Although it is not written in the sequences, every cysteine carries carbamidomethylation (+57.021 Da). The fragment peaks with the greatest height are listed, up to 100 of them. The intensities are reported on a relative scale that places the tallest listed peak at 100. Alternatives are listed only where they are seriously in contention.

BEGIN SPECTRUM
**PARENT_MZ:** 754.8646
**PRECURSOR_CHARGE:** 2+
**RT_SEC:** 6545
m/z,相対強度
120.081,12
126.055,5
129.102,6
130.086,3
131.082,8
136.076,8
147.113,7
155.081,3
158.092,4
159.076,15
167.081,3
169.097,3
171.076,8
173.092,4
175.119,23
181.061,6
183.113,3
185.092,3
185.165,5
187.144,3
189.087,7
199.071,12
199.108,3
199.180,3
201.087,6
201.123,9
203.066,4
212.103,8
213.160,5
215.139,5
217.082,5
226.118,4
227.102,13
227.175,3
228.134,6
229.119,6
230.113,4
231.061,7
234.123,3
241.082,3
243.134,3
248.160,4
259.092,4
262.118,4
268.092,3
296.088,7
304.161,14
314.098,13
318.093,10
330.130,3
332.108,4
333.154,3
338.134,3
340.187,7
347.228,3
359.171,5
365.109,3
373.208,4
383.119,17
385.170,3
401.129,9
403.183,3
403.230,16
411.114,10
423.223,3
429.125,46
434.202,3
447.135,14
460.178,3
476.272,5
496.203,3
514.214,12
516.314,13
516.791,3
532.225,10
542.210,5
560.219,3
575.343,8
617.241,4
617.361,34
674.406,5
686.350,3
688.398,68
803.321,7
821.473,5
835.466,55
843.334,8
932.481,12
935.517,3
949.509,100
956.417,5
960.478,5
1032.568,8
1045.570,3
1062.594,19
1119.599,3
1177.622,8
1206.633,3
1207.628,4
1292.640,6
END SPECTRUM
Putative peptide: ESDDINFATLVER - 99%
Modifications: none
Elemental formula: C64H101N17O25
Monoisotopic mass: 1507.7155 Da
Precursor error: -0.5 ppm
Bonds covered: 11 of 12
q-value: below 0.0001
Measured neutral mass: 1507.715 Da
Residues whose order the peaks leave open: E1-S2
Interpreted peaks: imm. F = 120.08; int. AT-H2O = 155.08; y_1-NH3 = 158.09; int. AT = 173.09; y_1 = 175.12; int. LV-CO = 185.17; int. TL-CO = 187.14; a_2 = 189.09; b_2-H2O = 199.07; int. DI-CO = 201.12; int. SD = 203.07; int. LV = 213.16; int. TL = 215.14; b_2 = 217.08; int. IN = 228.13; int. DI = 229.12; int. DD = 231.06; int. NF-CO = 234.12; int. NF = 262.12; y_2 = 304.16; b_3-H2O = 314.10; int. SDD = 318.09; b_3 = 332.11; int. NFA = 333.15; y_3 = 403.23; b_4-H2O = 429.13; int. NFAT = 434.20; b_4 = 447.14; y_4 = 516.31; a_5 = 532.23; b_5-H2O = 542.21; b_5 = 560.22; y_5 = 617.36; y_6 = 688.40; b_7-H2O = 803.32; y_7 = 835.47; y_8-NH3 = 932.48; y_8 = 949.51; y_9-NH3 = 1045.57; y_9 = 1062.59; y_10 = 1177.62; y_11 = 1292.64

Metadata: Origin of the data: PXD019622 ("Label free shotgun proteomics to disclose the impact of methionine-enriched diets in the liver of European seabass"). The sample analysed here came from Dicentrarchus labrax. European seabass juveniles were fed plant-based diets with four dietary methionine levels (0.77%, 1%, 1.36% and 1.66% w/w; 1% is the reference diet) for 85 days in triplicate tanks. Liver proteomes of three fish per tank (nine per diet) were compared by label-free shotgun proteomics to assess the hepatic response to methionine supplementation. Conditions of this sample: material: liver; time: 85 days of feeding. Peptides were generated by digestion with trypsin. Data were collected on Q Exactive.